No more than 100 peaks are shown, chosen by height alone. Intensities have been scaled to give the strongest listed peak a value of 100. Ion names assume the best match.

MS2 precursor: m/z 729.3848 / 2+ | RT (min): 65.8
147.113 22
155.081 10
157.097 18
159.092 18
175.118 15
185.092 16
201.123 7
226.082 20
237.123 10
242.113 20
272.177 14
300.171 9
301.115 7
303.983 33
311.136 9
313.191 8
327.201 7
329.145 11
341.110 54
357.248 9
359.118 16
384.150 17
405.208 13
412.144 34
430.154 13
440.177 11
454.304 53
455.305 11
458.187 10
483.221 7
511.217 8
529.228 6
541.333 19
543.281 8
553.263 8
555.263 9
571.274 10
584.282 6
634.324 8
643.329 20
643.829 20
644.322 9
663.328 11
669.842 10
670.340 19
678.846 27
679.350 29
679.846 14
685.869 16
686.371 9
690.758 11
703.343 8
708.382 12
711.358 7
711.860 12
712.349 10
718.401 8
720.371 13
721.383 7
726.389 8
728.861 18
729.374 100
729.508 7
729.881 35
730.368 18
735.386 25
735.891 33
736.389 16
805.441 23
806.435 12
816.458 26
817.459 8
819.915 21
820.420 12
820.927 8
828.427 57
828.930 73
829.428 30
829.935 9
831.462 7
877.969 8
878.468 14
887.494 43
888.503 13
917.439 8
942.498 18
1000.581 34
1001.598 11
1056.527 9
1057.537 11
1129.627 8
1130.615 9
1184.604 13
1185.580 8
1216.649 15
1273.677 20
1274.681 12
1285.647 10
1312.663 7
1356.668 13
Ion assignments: 147.113 y_1 +K; 357.248 y_3 +PL; 454.304 y_4 +P; 541.333 y_5 +S; 816.458 y_7 +FQ; 887.494 y_8 +A; 1000.581 y_9 +L; 1129.627 y_10 +E; 1216.649 y_11 +S; 1273.677 y_12 +G; 685.869 y_13 2+ +P; 185.092 b_2 +SP; 242.113 b_3 +G; 329.145 b_4 +S; 458.187 b_5 +E; 571.274 b_6 +L; 917.439 b_9 +AFQ; 311.136 b_4-H2O; 440.177 b_5-H2O; 553.263 b_6-H2O; 157.097 a_2; 720.371 prec-H2O 2+; 455.305 y_4 iso1; 686.371 y_13 2+ iso1; 817.459 y_7 iso1; 888.503 y_8 iso1; 1274.681 y_12 iso1
Rank 1: SPGSELAFQSPPLK (prob. 99%)
Mods: none; Precursor mass error: -0.8 ppm; Cleavages seen: 11 of 13; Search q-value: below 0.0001; Taxon: Bos taurus
Probable co-eluting peptide: ENDAVWLATQNHSTLVTER, 3+, precursor 728.69. Ions: 175.118 y_1; 359.118 b_3; 405.208 y_3; 430.154 b_4; 529.228 b_5; 805.441 y_7; 942.498 y_8; 1184.604 y_10; 1285.647 y_11

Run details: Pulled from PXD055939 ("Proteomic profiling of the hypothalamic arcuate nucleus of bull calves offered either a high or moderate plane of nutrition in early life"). Sample source (organism): Bos taurus. Experimental condition: material: hypothalamic arcuate nucleus. The digestion used trypsin. Fragmentation was carried out by HCD, with Q Exactive HF as the instrument.